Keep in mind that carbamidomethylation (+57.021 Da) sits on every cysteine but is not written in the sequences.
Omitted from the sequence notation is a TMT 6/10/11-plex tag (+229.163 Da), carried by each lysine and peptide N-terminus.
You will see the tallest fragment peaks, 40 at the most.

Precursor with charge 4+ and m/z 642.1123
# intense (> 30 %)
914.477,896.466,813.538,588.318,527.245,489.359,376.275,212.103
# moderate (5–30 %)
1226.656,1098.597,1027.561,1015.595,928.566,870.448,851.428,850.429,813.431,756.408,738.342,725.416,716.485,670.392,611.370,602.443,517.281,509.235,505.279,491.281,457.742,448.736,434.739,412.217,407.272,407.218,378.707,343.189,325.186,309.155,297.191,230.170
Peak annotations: 376.275 -> y1, 489.359 -> y2, 602.443 -> y3, 716.485 -> y4, 813.538 -> y5, 407.272 -> y5++, 928.566 -> y6, 1015.595 -> y7, 670.392 -> y11++, 517.281 -> b3, 588.318 -> b4, 756.408 -> b6, 813.431 -> b7, 914.477 -> b8, 1027.561 -> b9, 1098.597 -> b10, 1226.656 -> b11, 725.416 -> y12-H2O++, 896.466 -> b8-H2O, 212.103 -> internal PN, 325.186 -> internal PNL, 412.217 -> internal PGGIS, 527.245 -> internal PGGISD, 230.170 -> whole tag
Proposed peptides:
  TADAPAGTLAQPGGISDPNLIK: 99%
Modifications: only the fixed ones
Calculated monoisotopic mass: 2564.4216 Da
Error: -0.6 ppm
Share of listed intensity explained: 79%
Bond coverage: 15 of 21
From protein: Vacuolar protein sorting-associated protein 1 (CTHT_0061810, G0SFF0)
Position in protein: 2-23
Species: Chaetomium thermophilum
Measured neutral mass: 2564.420 Da
Order not shown by the fragments: T1-D3, P5-A6, P12-I15

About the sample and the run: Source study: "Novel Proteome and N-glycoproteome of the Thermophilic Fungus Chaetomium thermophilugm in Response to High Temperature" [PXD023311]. Sample: Thermochaetoides thermophila. Recorded for this sample: strain: CGMCC 3.17990; material: mycelium; medium: CCM medium; time: 3 days growth; temperature: 30, 50 and 55 °C mixed in one TMT set; fraction: 18. Proteins were cut into peptides with trypsin. Tandem mass spectra were obtained on Q Exactive Plus by means of HCD fragmentation.